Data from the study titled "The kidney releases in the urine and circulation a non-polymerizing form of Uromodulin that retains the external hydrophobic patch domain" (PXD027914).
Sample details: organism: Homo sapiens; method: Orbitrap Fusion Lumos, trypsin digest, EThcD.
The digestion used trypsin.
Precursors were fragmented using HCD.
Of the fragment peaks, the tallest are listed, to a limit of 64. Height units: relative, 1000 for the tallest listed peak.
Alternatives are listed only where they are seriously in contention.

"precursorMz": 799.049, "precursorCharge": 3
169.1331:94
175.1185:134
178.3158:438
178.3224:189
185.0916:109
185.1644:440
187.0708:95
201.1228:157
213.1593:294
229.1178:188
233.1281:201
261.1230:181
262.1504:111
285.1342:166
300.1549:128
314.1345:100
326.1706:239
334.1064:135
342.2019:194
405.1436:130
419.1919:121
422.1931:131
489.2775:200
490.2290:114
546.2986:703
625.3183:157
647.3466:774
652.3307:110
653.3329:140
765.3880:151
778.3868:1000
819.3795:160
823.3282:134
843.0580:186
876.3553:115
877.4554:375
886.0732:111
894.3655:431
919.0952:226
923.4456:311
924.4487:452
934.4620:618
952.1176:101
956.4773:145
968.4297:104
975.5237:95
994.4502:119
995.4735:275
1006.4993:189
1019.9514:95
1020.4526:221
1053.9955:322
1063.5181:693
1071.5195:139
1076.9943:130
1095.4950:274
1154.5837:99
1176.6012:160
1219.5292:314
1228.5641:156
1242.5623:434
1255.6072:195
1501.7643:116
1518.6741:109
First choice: MSDAPSYAAPVEIGEVMTGGAVSR (secure)
Mods: none | Elemental formula: C101H163N27O36S2 | Matched intensity: 46% | Cleavages seen: 15 of 23 | Measured neutral mass: 2394.125 Da
Assigned peaks: y1 at 175.1185 | y2 at 262.1504 | EIG internal at 300.1549 | PVE internal at 326.1706 | b3 at 334.1064 | VEI internal at 342.2019 | b4 at 405.1436 | APSY internal at 419.1919 | y5 at 489.2775 | PSYAA internal at 490.2290 | y6 at 546.2986 | PVEIGE internal at 625.3183 | y7 at 647.3466 | y13^2 at 653.3329 | y8 at 778.3868 | b8 at 823.3282 | b9-H2O at 876.3553 | y9 at 877.4554 | b9 at 894.3655 | y10 at 1006.4993 | y11 at 1063.5181 | y12 at 1176.6012 | b12 at 1219.5292 | y15 at 1501.7643 | b15 at 1518.6741